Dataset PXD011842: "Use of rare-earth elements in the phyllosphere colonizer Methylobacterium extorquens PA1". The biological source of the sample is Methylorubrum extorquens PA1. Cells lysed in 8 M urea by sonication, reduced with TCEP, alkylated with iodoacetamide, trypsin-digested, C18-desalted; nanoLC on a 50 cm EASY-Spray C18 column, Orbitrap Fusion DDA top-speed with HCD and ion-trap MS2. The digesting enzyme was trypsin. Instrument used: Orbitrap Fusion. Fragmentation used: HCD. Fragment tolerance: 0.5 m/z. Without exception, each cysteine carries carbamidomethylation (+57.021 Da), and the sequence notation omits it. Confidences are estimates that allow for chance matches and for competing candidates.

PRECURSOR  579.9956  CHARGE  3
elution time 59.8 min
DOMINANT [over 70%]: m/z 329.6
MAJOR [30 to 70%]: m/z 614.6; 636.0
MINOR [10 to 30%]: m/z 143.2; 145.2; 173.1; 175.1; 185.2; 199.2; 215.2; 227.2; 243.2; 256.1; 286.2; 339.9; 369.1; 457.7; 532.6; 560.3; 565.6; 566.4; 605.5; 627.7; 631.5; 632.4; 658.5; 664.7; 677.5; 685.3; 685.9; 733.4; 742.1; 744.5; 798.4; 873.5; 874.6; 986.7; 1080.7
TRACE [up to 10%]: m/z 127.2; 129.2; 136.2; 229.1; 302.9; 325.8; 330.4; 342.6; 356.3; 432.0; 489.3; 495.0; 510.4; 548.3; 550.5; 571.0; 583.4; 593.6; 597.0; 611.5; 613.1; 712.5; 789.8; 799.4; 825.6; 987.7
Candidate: [Carbamyl]-VILVGNLGRDPETRR, 90%
Mods: carbamylation on the N-terminus; Chemical formula: C73H128N26O23; Monoisotopic mass: 1736.9646 Da; Error: +0.2 ppm; Bonds covered: 8 of 14
Peak labels: 143.2 (b1), 175.1 (y1), 256.1 (b2), 329.6 (y8^3 or y5^2), 369.1 (b3), 432.0 (y3), 550.5 (y9^2), 636.0 (y11^2), 658.5 (y5), 685.3 (y12^2), 742.1 (y13^2), 798.4 (y14^2), 1080.7 (b10)